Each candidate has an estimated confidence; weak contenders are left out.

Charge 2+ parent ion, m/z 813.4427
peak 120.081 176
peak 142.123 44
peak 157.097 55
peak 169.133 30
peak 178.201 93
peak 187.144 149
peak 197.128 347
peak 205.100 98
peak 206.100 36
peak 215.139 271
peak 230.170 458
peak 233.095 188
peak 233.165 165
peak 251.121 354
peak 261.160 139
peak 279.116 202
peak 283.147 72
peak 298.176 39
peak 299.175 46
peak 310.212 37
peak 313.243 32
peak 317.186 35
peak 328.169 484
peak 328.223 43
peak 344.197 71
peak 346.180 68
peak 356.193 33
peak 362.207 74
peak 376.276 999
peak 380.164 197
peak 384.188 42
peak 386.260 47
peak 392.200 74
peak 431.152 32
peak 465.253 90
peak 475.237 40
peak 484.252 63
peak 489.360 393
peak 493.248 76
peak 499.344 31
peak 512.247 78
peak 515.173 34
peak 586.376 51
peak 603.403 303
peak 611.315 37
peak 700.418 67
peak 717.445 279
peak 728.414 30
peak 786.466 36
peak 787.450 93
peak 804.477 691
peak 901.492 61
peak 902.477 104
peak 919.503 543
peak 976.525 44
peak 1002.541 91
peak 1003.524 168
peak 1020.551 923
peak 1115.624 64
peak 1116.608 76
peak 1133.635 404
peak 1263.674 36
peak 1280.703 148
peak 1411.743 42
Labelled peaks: imm F = 120.081, a2 = 187.144, b2-H2O = 197.128, int. TM-CO = 205.100, b2 = 215.139, tag ion = 230.170, int. TM = 233.095, int. FL-CO = 233.165, int. MF-CO = 251.121, int. FL = 261.160, int. MF = 279.116, b3-H2O = 328.169, int. FLT-H2O = 344.197, b3 = 346.180, int. FLT = 362.207, y1 = 376.276, int. TMF = 380.164, int. MFL = 392.200, int. DSNN = 431.152, a4 = 465.253, b4-H2O = 475.237, y2 = 489.360, b4 = 493.248, y3-NH3 = 586.376, y3 = 603.403, y4-NH3 = 700.418, y4 = 717.445, y5-H2O = 786.466, y5-NH3 = 787.450, y5 = 804.477, y6-H2O = 901.492, y6-NH3 = 902.477, y6 = 919.503, y7-H2O = 1002.541, y7-NH3 = 1003.524, y7 = 1020.551, y8-H2O = 1115.624, y8-NH3 = 1116.608, y8 = 1133.635, y9-NH3 = 1263.674, y9 = 1280.703, y10 = 1411.743
Rank 1: LTMFLTDSNNIK[TMT6plex]
Reliability: 99%
Mods: a TMT 6/10/11-plex tag on K12
Elemental formula: C69[13C]4H121N16[15N]O22S
Monoisotopic mass: 1624.8697 Da
Precursor error: +0.7 ppm
Matched intensity: 90%
Protein match: Lysine--tRNA ligase (Kars1, Q99MN1)
Neutral mass: 1624.871 Da
Stretches of unproven order: L1-T2

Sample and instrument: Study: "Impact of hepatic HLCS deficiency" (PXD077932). The sample derives from Mus musculus. The sample: run type: fraction series; material: liver; genotype: Hlcs floxed; time: 24 h fasted; tmt mix: eGFP-injected control and iCre-injected Hlcs liver knockout; fraction: 7. The proteins underwent trypsin digestion. Run on Orbitrap Fusion Lumos, fragmented with HCD.